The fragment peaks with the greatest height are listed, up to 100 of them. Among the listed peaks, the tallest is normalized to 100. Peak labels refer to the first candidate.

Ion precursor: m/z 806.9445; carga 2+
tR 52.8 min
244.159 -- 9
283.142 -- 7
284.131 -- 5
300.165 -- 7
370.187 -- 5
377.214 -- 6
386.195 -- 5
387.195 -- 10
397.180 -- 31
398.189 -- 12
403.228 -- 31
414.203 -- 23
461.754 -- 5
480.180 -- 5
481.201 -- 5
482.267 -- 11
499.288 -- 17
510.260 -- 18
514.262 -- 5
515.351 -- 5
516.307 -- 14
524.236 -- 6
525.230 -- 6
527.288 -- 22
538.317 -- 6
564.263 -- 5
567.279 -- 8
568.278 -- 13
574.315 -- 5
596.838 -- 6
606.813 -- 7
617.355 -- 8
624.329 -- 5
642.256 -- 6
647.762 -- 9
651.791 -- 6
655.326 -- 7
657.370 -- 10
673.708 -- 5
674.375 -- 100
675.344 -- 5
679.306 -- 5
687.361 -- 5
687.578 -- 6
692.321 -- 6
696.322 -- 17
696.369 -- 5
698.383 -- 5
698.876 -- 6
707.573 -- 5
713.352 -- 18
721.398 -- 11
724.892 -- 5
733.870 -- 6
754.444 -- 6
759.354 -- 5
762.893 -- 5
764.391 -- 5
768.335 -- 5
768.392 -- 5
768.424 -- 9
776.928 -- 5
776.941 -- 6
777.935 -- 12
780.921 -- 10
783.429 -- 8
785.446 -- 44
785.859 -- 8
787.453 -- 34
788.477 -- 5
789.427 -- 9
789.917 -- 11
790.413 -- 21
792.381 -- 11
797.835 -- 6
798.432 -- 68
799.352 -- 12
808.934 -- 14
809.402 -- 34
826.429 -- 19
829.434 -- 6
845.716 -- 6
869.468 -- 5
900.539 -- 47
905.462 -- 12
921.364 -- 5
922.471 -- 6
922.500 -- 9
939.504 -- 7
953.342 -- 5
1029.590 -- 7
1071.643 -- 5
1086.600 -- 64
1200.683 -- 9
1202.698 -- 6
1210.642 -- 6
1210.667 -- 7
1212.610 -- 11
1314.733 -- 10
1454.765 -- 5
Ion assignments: 403.228 is y4, 516.307 is y5 +L, 617.355 is y6 +T, 674.375 is y7 +G, 787.453 is y8 +I, 900.539 is y9 +L, 1029.590 is y10 +E, 1086.600 is y11 +G, 657.370 is y13²⁺ +NL, 721.398 is y14²⁺ +Q, 300.165 is b2 +K[+43.0058]Q, 414.203 is b3 +N, 527.288 is b4 +L, 713.352 is b6 +GE, 826.429 is b7 +L, 939.504 is b8 +I, 1210.667 is b11 +GTL, 698.383 is b13²⁺ +NA, 386.195 is y4-NH3, 499.288 is y5-NH3, 283.142 is b2-NH3, 397.180 is b3-NH3, 510.260 is b4-NH3, 567.279 is b5-NH3, 696.322 is b6-NH3, 809.402 is b7-NH3, 922.500 is b8-NH3, 461.754 is b8-NH3²⁺, 596.838 is b11-H2O²⁺, 724.892 is b14-H2O²⁺, 798.432 is p-NH3²⁺
Rank 1: K[+43.0058]QNLGELIGTLNAAK
Probability correct: 85%
Other contenders: -
Modifications: carbamylation on K1 | Monoisotopic mass: 1611.8944 Da | Error: -12.4 ppm | Matched intensity: 56%

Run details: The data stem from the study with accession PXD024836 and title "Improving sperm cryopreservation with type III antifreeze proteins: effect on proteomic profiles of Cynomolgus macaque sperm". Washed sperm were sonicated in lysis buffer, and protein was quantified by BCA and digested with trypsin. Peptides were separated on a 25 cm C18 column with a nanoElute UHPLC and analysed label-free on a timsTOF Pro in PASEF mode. Sample conditions: organism: Macaca fascicularis; material: sperm. enzyme=trypsin. Instrument for these spectra: timsTOF Pro.